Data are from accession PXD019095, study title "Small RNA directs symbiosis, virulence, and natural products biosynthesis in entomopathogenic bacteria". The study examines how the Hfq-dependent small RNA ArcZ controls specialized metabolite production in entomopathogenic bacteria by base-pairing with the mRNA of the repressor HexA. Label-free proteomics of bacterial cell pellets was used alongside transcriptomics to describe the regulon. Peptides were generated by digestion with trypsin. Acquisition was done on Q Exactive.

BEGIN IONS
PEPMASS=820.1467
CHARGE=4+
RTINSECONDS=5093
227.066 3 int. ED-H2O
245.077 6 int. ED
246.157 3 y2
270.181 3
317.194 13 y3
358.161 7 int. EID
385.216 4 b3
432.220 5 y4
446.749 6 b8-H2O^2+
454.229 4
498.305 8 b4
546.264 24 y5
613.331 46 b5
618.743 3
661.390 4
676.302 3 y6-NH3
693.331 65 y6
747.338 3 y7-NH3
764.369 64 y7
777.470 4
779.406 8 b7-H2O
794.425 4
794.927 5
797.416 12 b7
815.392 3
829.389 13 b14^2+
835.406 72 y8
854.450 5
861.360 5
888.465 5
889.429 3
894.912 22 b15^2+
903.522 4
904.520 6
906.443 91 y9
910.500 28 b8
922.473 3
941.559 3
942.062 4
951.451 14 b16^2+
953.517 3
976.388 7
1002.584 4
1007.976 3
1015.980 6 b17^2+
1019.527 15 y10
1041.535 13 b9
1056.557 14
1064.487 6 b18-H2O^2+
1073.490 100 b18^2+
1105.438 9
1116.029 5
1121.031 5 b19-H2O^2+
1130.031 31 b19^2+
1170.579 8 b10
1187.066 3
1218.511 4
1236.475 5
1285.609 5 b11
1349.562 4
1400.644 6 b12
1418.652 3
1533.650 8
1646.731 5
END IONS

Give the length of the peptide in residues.
The peptide is 29 residues long.

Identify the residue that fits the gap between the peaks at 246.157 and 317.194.
A difference of 71.037 is observed; it matches alanine (A), residue mass 71.037.

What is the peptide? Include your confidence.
{"RVEIDPSLMEDDKEMLEDLIAAAFNDAAR": "secure, 99%"}